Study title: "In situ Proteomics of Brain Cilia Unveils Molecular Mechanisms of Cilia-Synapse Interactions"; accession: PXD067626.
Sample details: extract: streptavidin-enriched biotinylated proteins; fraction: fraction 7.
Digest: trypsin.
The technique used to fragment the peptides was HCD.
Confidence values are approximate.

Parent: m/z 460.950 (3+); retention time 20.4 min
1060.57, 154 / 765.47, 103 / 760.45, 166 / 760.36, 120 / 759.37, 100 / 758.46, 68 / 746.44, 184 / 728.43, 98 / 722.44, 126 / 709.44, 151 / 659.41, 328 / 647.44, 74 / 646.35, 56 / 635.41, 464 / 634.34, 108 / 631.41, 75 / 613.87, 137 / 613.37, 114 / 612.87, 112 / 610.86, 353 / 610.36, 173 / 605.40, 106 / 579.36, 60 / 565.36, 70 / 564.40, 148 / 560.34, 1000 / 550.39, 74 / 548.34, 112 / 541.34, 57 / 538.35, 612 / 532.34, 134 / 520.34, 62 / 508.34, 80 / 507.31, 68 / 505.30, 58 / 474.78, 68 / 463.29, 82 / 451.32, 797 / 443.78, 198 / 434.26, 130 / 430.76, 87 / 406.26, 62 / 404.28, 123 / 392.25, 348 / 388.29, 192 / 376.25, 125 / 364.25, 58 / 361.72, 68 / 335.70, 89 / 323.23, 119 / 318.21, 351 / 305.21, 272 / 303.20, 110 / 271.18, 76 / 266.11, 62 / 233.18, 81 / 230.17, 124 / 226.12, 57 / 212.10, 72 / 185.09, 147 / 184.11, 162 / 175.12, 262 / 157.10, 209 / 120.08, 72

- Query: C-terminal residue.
  K, lysine.

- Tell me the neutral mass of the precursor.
  Evaluating 3 × (m/z − 1.00728) gives 1379.828 Da.

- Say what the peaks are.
  451.32 is y1 | 538.35 is y2 | 635.41 is y3 | 318.21 is y3 2+ | 722.44 is y4 | 361.72 is y4 2+ | 392.25 is b1 | 560.34 is b3 | 659.41 is b4 | 746.44 is b5 | 520.34 is y2-H2O | 728.43 is b5-H2O | 364.25 is a1 | 532.34 is a3 | 631.41 is a4 | 157.10 is SP-CO internal | 185.09 is SP internal | 305.21 is whole tag

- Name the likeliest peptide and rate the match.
  [TMTpro]-SPAVSPSK[TMTpro] [firm, 98%]

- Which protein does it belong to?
  Beta-adducin (Add2, Q9QYB8), residues 614 to 621.

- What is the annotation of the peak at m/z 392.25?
  The peak at m/z 392.25 comes from b1, that is, the first residue (S), charge 1+.